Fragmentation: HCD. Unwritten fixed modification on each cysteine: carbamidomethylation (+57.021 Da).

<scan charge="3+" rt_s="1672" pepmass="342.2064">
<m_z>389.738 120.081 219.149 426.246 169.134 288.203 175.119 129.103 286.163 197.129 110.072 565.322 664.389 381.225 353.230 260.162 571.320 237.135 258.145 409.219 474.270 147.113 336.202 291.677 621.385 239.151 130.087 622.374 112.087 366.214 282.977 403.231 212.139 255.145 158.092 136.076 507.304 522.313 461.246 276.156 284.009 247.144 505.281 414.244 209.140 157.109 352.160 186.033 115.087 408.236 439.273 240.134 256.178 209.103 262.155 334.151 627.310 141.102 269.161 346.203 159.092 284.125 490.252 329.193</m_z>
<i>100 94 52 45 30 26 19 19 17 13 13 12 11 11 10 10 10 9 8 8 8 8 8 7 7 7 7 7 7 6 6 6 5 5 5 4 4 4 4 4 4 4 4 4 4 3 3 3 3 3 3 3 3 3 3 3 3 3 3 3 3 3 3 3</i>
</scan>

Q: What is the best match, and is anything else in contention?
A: FVPVRPGPR (prob. 0.99)

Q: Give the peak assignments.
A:
175.119	y1
329.193	y3
426.246	y4
291.677	y5²⁺
389.738	y7²⁺
260.162	y7³⁺
439.273	y8²⁺
247.144	b2
157.109	y1-H2O
158.092	y1-NH3
255.145	y2-NH3
408.236	y4-H2O
409.219	y4-NH3
565.322	y5-NH3
664.389	y6-NH3
381.225	y7-NH3²⁺
219.149	a2
336.202	p-H2O³⁺
169.134	internal VP-CO
197.129	internal VP
256.178	internal VR
353.230	internal PVR
507.304	internal PVRPG
112.087	Imm-R-NH3
120.081	Imm-F